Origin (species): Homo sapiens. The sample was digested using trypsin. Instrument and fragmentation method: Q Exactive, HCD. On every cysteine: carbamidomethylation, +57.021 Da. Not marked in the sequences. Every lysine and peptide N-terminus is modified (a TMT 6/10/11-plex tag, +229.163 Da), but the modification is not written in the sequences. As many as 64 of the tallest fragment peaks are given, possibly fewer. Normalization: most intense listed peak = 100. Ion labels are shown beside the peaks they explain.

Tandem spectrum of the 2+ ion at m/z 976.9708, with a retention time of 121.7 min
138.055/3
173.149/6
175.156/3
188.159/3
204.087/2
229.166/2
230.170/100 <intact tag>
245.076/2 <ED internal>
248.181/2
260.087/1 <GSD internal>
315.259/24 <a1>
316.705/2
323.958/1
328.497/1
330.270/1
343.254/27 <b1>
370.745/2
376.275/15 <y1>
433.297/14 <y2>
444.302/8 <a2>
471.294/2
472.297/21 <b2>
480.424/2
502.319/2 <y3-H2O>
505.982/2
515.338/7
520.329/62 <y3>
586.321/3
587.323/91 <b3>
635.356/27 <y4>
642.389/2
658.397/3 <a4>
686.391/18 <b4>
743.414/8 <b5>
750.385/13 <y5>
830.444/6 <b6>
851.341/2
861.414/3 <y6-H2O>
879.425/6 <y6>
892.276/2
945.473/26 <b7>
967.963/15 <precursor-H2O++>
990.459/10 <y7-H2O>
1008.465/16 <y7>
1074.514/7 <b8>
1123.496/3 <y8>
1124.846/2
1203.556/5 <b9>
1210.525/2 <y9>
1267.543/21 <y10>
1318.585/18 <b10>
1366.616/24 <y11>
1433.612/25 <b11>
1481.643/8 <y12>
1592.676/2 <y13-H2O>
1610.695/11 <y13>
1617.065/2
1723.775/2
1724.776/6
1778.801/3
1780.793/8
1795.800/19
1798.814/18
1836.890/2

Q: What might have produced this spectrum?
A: IEDVGSDEEDDSGK
Confidence: very high

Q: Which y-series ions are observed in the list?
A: y1, y2, y3, y4, y5, y6, y7, y8, y9, y10, y11, y12 and y13.

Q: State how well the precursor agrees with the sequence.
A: Error +0.3 ppm vs. calculated m/z 976.9705.